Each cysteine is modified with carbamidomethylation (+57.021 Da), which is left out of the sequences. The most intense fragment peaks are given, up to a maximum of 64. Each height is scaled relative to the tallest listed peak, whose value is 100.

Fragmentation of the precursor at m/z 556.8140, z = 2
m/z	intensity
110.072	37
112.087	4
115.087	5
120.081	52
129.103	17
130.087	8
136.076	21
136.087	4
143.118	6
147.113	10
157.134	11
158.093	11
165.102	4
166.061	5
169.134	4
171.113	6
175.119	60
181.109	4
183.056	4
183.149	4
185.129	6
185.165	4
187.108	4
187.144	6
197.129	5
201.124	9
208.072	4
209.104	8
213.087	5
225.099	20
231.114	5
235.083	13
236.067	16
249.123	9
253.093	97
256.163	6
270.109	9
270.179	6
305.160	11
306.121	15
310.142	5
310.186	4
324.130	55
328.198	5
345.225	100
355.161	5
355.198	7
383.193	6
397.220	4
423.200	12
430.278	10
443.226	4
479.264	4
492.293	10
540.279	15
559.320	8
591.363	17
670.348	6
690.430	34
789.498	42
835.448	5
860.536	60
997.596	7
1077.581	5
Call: DHAVVVGIFR, probability 99%
PTMs: none
Theoretical neutral mass: 1111.6138 Da
Intensity explained: 61%
Bond coverage: 7 of 9
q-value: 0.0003
Assignments:
110.072: Imm-H
112.087: Imm-R-NH3
120.081: Imm-F
143.118: int AV-CO
158.093: y1-NH3
171.113: int AV
175.119: y1
181.109: int HA-CO
209.104: int HA
225.099: a2
235.083: b2-H2O
253.093: b2
270.179: int AVV
305.160: y2-NH3
306.121: b3-H2O
324.130: b3
423.200: b4
492.293: y4
591.363: y5
690.430: y6
789.498: y7
860.536: y8
997.596: y9

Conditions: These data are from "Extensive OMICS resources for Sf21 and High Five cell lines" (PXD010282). Species listed for the study: Spodoptera frugiperda and Trichoplusia ni. Conditions of this sample: strain: Sf21; material: cells; extract: tryptic peptides, high pH reversed-phase prefractionated; method: MaxQuant Andromeda peak list, HCD FTMS. Protein digestion was performed with trypsin. Where isotope peaks gave a fragment's charge, it was converted to its singly charged m/z.